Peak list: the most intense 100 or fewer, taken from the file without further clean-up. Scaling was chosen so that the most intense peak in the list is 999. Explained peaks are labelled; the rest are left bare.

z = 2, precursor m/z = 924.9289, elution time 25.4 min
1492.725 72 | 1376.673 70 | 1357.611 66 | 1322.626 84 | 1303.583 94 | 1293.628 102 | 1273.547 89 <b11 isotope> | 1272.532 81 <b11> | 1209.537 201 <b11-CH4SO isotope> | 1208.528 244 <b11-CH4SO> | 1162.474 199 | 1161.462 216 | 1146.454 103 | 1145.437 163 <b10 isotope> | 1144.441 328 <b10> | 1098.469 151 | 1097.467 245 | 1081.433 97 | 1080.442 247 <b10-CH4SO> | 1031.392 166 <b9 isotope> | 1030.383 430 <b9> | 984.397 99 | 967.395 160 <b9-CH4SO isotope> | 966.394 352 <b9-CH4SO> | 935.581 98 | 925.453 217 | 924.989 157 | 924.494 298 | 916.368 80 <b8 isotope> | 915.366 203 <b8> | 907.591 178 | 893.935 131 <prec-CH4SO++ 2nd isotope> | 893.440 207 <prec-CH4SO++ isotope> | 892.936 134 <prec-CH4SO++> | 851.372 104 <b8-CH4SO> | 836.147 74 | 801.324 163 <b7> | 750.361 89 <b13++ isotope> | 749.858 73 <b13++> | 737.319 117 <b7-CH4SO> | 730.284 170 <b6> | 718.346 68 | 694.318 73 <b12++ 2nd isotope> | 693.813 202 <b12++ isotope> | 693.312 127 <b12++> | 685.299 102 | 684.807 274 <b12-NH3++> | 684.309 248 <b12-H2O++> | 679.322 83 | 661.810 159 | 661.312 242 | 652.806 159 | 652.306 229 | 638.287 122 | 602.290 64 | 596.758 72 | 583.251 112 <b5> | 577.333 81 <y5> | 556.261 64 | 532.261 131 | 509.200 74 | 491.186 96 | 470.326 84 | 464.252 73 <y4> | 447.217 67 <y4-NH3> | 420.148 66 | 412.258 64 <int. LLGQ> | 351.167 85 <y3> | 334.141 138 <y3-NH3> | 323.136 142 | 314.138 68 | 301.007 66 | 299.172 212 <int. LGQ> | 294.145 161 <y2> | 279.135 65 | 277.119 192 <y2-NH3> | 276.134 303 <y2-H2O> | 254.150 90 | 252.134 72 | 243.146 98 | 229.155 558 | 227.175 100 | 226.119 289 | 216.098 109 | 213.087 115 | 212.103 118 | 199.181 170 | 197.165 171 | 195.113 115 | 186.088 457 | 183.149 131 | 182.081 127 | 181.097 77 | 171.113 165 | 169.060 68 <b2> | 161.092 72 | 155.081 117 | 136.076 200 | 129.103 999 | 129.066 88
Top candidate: (pyro)-QGEREM(ox)ANDNKLLGQF (prob. 0.90)
Molecular formula: C77H121N23O28S
Monoisotopic mass: 1847.8472 Da
Precursor mass error: -2.1 ppm
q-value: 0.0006
Source protein: Chaperone protein DnaK (dnaK, A0A0K2GDF1)
Protein's organism: Nitrospira moscoviensis
Neutral mass: 1847.843 Da
Stretches of unproven order: Q1-G2, E3-E5, Q15-F16

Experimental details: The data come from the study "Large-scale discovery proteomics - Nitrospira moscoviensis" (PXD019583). Source species: Nitrospira moscoviensis. Recorded for this sample: strain: M-1; genome: NZ_CP011801.1; material: cells; medium: NOB mineral salts medium with nitrite; setting: membrane bioreactor, steady state; extract: membrane protein fraction (DDM solubilised). Digest: chymotrypsin. Spectra were acquired on Q Exactive.